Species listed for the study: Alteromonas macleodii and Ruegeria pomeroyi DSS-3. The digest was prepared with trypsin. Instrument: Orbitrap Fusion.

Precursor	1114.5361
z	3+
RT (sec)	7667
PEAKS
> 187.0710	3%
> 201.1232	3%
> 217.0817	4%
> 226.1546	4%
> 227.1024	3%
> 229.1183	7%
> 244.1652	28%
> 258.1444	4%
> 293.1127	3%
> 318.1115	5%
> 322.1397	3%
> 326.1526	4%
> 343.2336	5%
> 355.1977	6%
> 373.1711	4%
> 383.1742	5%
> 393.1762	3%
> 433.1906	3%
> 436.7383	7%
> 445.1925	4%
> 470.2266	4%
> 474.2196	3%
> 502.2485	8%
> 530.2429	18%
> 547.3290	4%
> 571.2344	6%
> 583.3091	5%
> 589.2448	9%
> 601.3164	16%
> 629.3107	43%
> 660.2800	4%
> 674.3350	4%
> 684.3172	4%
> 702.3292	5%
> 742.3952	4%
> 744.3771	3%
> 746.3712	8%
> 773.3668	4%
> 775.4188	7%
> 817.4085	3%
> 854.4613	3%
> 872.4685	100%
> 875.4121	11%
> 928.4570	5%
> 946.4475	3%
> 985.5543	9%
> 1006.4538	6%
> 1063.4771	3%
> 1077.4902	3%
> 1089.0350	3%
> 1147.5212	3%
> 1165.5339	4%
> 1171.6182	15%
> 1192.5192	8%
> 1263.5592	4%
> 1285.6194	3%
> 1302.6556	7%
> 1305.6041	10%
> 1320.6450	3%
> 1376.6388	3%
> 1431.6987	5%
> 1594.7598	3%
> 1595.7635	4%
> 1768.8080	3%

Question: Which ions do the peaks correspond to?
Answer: 187.0710 internal GE; 201.1232 a2; 217.0817 internal DT; 226.1546 y2-H2O; 227.1024 internal PE; 229.1183 b2; 244.1652 y2; 258.1444 internal EK; 293.1127 internal YE; 318.1115 internal EMG; 322.1397 internal ASY; 326.1526 internal PPM; 343.2336 y3; 355.1977 internal PEK; 373.1711 internal EKD; 383.1742 internal PPMG; 393.1762 internal ASYA; 433.1906 internal PMGF; 436.7383 y8++; 445.1925 b4; 470.2266 internal PEKD; 530.2429 internal PPMGF; 547.3290 y5; 571.2344 b6-H2O; 583.3091 internal PEKDL; 589.2448 b6; 629.3107 internal PPMGFV; 674.3350 a7; 684.3172 b7-H2O; 702.3292 b7; 746.3712 internal PEKDLY; 773.3668 b8; 775.4188 y7; 872.4685 y8; 985.5543 y9; 1077.4902 b20-NH3++; 1089.0350 y19++; 1147.5212 b12-H2O; 1165.5339 b12; 1171.6182 y11; 1285.6194 y12-NH3; 1302.6556 y12; 1320.6450 y24++; 1431.6987 y13; 1594.7598 y14; 1595.7635 y14 isotope

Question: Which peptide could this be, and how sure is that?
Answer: LDTDSGIASYAAPEKDLYEMGEIPPMGFVPK
Certainty: high
Other candidates: -